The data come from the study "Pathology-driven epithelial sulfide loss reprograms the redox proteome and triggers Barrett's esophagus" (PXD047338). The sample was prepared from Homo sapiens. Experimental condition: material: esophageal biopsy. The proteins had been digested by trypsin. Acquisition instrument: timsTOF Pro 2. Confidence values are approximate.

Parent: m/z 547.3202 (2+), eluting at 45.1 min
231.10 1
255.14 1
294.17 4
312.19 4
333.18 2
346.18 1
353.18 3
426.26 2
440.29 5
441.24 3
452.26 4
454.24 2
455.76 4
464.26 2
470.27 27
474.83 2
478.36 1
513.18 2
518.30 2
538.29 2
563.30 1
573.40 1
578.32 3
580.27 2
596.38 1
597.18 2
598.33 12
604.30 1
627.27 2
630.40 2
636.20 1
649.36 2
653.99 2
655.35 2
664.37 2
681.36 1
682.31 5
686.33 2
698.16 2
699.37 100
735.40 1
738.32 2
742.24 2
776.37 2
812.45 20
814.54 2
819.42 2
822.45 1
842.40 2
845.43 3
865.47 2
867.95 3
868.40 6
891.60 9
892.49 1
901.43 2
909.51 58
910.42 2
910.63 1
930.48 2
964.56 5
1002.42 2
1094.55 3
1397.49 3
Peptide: ALPITQPTPR
Match probability: 0.99
Modifications: none | Elemental formula: C49H84N14O14 | Share of listed intensity explained: 63% | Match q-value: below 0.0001 | Source protein: Specifically androgen-regulated gene protein (SARG, Q9BW04) | Protein's organism: Homo sapiens | Order taken from the database: A1-L2, P7-R10
Peak assignments: 255.14 y2-NH3+ | 312.19 internal-PIT | 452.26 y4-H2O+ | 470.27 y4+ | 598.33 y5+ | 681.36 y6-H2O+ | 699.37 y6+ | 812.45 y7+ | 909.51 y8+